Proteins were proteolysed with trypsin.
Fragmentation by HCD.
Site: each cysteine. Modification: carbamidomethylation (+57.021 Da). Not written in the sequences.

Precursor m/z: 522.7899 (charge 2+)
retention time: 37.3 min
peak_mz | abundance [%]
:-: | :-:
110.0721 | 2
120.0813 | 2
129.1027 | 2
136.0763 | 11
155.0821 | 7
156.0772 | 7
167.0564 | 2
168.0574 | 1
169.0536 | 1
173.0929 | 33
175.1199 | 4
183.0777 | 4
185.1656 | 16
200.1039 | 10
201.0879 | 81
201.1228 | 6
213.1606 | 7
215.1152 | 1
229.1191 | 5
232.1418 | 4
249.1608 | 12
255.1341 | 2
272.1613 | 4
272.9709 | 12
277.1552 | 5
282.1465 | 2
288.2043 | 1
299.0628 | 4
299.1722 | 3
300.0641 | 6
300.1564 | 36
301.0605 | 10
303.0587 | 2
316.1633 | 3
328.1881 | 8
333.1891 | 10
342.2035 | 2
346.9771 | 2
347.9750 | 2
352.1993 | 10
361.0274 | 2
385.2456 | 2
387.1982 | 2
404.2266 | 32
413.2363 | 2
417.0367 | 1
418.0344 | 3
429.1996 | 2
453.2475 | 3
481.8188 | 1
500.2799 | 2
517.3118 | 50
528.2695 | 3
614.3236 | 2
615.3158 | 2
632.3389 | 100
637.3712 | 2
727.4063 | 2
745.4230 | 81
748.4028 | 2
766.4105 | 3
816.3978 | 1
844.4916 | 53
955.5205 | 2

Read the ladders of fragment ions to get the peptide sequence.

The precursor at m/z 522.7899, charge 2+, has a neutral mass of 1043.565 Da.

y series, C-terminal end first, starting from the mass of water plus a proton (19.018):
y1 175.1199: +156.1021 = R
y2 232.1418: +57.0219 = G
y3 333.1891: +101.0473 = T
y4 404.2266: +71.0375 = A
y5 517.3118: +113.0852 = L/I
y6 632.3389: +115.0271 = D
y7 745.4230: +113.0841 = L/I
y8 844.4916: +99.0686 = V
How far from the last y ion to MH+? 200.08 = a gap consistent with A + E

b series, N-terminal residue first, counted from a proton (1.007):
b2 201.0879: +200.0806 = a gap consistent with A + E
b3 300.1564: +99.0685 = V
b4 413.2363: +113.0799 = L/I
b5 528.2695: +115.0332 = D

Putting the steps together: [gap 200.0806]VLDLATGR. This is not a full sequence. Read L as L or I.

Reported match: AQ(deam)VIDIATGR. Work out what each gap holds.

AQ(deam) weighs 200.080, for the gap of 200.0806.
The whole peptide comes to 1043.561 Da, against 1043.565 measured.

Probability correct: 99%
Assignments:
y1+	175.1199
y2+	232.1418
y3+	333.1891
y4+	404.2266
y5+	517.3118
y6+	632.3389
y7+	745.4230
y8+	844.4916
b2+	201.0879
b3+	300.1564
b4+	413.2363
b5+	528.2695
y2-NH3+	215.1152
y3-NH3+	316.1633
y4-NH3+	387.1982
y5-NH3+	500.2799
y6-H2O+	614.3236
y6-NH3+	615.3158
y7-H2O+	727.4063
y9-H2O+	955.5205
b2-H2O+	183.0777
b3-H2O+	282.1465
a2+	173.0929
a3+	272.1613
a4+	385.2456
VI-CO internal	185.1656
Q(deam)V-CO internal	201.1228
VI internal	213.1606
Q(deam)V internal	229.1191
VID internal	328.1881
Q(deam)VI internal	342.2035